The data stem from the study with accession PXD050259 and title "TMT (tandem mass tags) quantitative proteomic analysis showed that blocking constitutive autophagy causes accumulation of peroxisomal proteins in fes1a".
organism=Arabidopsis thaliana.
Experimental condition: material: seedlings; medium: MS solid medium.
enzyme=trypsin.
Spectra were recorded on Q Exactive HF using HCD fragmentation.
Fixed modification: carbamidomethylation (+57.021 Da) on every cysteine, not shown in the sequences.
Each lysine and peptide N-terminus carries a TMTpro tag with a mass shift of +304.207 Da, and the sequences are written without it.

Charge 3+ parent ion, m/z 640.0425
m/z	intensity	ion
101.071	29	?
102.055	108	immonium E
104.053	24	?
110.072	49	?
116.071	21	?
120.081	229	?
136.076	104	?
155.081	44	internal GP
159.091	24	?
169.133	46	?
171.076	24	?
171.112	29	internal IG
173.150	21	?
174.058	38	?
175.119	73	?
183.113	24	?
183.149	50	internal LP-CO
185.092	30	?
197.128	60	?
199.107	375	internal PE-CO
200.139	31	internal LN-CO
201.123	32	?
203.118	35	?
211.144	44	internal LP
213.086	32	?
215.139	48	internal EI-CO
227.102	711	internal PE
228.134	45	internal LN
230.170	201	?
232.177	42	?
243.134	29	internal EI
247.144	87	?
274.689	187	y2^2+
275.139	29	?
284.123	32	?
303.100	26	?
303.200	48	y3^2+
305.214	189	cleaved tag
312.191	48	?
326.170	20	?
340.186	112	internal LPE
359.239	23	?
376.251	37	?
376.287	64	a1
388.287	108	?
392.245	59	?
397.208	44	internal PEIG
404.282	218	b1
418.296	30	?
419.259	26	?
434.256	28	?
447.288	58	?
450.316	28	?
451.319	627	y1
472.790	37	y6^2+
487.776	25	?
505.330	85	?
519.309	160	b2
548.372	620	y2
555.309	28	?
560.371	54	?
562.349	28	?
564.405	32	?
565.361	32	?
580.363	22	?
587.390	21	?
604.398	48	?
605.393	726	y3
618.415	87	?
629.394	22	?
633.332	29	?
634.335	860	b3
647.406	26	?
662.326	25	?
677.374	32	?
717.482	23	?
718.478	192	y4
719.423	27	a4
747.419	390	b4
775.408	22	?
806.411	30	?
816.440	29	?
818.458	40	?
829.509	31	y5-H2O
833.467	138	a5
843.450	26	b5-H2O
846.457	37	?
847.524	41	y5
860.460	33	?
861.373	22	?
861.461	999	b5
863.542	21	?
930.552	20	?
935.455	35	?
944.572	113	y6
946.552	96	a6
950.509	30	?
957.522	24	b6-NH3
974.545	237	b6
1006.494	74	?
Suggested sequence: VDDLNLPEIGPK
Confidence: 99%
Modifications: only the fixed ones; Chemical formula: C74[13C]14H146N16[15N]4O26; Cleavages seen: 11 of 11; Neutral mass: 1917.106 Da